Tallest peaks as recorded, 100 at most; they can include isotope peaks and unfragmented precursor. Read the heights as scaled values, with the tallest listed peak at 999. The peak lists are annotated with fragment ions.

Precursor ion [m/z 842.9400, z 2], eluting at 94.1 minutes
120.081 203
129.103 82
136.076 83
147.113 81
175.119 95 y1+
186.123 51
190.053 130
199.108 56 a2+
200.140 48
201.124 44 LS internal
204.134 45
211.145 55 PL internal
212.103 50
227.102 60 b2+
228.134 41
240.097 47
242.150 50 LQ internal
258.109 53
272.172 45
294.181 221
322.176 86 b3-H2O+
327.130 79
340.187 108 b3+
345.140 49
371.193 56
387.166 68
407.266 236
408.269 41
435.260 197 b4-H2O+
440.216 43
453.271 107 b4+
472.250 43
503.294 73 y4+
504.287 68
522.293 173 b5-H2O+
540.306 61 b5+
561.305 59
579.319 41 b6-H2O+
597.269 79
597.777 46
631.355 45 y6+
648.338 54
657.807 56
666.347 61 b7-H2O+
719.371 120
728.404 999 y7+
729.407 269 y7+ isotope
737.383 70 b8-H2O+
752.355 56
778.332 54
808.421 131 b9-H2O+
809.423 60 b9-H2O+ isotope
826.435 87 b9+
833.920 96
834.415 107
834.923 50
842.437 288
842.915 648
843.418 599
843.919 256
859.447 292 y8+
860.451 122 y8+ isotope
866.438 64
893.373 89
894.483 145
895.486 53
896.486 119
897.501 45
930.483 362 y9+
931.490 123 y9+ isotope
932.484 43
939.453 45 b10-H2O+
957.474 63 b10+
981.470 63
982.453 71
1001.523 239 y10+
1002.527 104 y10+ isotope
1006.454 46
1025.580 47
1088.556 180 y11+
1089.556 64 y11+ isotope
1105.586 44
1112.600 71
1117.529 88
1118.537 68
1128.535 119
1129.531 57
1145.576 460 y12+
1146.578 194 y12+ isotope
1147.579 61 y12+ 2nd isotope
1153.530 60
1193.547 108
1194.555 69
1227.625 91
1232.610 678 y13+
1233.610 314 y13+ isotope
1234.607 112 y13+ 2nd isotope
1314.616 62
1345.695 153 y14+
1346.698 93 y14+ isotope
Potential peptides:
#1 EPLLSGSAAMPGASLQR, 99%
Modifications: none
Intensity explained: 52%
Bonds covered: 12 of 16
Protein: Beta-1,4-galactosyltransferase 1 (B4GALT1, P15291)
Protein positions: 5-21
Organism: Homo sapiens

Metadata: Sample source (organism): Homo sapiens. Fragmentation by HCD.